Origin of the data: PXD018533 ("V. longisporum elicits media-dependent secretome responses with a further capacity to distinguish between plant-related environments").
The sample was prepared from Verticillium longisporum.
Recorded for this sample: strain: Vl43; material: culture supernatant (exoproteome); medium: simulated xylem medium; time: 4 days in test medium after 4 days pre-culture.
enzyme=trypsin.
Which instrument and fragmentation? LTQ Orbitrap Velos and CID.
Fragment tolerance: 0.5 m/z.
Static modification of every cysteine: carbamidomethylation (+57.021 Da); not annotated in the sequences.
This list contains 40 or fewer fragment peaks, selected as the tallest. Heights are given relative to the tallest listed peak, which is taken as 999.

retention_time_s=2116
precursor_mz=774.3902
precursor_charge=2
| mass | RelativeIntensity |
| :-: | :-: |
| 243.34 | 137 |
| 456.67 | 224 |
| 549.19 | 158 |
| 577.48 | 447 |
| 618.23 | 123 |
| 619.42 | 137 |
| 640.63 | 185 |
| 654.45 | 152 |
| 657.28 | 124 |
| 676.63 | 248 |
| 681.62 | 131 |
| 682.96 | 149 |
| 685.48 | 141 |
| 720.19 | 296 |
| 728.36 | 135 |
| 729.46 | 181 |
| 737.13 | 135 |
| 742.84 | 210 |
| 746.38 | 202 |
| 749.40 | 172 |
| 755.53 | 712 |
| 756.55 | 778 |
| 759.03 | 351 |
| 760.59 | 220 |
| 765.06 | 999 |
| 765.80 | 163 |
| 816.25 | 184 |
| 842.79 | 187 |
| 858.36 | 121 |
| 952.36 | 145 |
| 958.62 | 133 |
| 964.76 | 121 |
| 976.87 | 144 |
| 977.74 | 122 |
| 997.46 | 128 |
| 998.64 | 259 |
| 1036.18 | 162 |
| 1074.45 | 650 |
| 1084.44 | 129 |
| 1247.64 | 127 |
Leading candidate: QVDMPSITVGSQTGK
Certainty: 90%
Theoretical neutral mass: 1546.7661 Da | Precursor mass error: -0.2 ppm | Matched intensity: 27% | Backbone bonds with an ion: 3 of 14 | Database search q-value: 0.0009 | Species: Verticillium longisporum | Observed mass: 1546.766 Da | Stretches of unproven order: Q1-M4, P5-T8, G10-K15
Ion assignments:
  577.48 y6
  676.63 y7
  760.59 y8-NH3
  765.06 precursor-H2O 2+
  1074.45 y11